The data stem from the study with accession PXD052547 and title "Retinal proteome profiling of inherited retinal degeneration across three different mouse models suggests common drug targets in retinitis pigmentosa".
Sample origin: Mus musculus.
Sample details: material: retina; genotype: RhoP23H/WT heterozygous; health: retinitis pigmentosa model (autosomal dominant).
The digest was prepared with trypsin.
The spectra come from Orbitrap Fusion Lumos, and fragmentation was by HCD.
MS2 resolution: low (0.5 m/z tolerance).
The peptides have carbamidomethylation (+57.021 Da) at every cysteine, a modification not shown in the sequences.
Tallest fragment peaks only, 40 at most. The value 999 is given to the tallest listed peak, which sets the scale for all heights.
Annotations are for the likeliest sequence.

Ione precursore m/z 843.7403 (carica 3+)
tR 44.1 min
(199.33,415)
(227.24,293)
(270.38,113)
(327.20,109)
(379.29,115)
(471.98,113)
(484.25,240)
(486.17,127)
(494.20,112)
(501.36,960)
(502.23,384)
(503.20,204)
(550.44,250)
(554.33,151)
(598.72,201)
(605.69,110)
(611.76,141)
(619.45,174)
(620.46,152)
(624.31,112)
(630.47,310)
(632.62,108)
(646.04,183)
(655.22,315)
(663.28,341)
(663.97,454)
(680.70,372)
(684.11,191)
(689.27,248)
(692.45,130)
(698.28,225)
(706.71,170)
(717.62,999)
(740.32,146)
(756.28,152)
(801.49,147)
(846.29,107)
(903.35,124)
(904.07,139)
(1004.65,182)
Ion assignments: a2 at 199.33, b2 at 227.24, b13+++ at 471.98, y4 at 501.36, y4 iso1 at 502.23, y5 at 630.47, b12++ at 663.28, y6 at 717.62, y7 at 846.29, y8 at 903.35, y9 or y18++ at 1004.65
Interpretation: IISAHGCK[+43.0058]VDNSSLTGESEPQTR
Confidence in the match: doubtful
Measured neutral mass: 2528.199 Da